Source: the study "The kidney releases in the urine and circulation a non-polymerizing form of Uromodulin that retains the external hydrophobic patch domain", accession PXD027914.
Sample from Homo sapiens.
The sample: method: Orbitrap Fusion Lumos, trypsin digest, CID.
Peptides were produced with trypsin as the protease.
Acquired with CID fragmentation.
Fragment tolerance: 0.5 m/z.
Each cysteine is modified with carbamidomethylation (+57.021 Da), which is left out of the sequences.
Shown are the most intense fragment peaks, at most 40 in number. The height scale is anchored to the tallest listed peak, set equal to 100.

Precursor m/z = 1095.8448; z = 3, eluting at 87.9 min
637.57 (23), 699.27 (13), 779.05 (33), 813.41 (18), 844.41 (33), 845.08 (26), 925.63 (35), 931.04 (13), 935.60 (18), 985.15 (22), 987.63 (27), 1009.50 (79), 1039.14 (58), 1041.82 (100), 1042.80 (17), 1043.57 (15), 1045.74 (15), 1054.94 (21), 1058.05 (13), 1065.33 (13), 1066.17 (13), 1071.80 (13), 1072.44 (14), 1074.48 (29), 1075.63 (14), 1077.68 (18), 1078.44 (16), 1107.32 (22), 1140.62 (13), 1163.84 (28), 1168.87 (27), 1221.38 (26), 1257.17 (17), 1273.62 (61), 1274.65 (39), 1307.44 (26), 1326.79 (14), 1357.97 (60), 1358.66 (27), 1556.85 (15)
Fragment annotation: [(1140.62, "y11"), (935.60, "y18++"), (1107.32, "y22++"), (1163.84, "y23++ +I"), (1221.38, "y24++ +D"), (1307.44, "y26++ +TA"), (1357.97, "y27++ +T"), (1009.50, "y30+++ +PDV"), (1556.85, "y31++ +S"), (844.41, "b9"), (1072.44, "b11 +DI")]
Best match: DGSPDVTTADIGANTPDATKGCPDVQASLPDAK isolated at M+1
Confidence in the match: more likely than not
Also possible: DGSPDVTTADIGAN(+0.98)TPDATKGCPDVQASLPDAK, less likely; DGSPDVTTADIGANTPDATKGCPDVQ(+0.98)ASLPDAK, less likely
Measured neutral mass: 3284.513 Da (M+1 peak)